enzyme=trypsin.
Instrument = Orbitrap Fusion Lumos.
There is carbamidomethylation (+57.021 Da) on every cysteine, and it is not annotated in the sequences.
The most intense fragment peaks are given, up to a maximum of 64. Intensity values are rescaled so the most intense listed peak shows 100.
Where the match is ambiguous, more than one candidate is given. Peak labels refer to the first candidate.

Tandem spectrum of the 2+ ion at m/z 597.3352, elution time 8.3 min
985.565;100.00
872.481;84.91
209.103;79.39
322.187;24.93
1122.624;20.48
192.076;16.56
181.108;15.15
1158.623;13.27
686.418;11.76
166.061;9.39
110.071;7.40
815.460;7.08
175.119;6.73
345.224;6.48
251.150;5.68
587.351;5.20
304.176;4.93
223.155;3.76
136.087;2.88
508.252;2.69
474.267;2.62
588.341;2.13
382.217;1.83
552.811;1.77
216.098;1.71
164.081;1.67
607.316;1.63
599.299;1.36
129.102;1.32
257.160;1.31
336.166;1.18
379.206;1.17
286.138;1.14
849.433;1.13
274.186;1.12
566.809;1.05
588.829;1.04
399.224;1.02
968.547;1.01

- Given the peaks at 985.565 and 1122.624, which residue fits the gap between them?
  The gap equals 137.059 and corresponds to histidine (H), which has a residue mass of 137.059.

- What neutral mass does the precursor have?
  A neutral mass of 1192.656 Da follows from (m/z − 1.00728) × 2.

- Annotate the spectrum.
  175.12	y1 +R
274.19	y2 +V
345.22	y3 +A
474.27	y4 +E
587.35	y5 +L
686.42	y6 +V
815.46	y7 +E
872.48	y8 +G
985.57	y9 +L
1122.62	y10 +H
209.10	b2 +AH
322.19	b3 +L
379.21	b4 +G
508.25	b5 +E
607.32	b6 +V
257.16	y2-NH3
399.22	y7-H2O^2
968.55	y9-NH3
552.81	y10-H2O^2
304.18	b3-H2O
181.11	a2
223.16	int(HL-CO)
251.15	int(HL)
286.14	int(GEV)
110.07	imm H

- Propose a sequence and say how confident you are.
  1. AHLGEVLEAVR: 0.99

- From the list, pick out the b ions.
  b2, b3, b4, b5 and b6.

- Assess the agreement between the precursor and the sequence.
  Theoretical m/z 597.3355; mass error -0.5 ppm.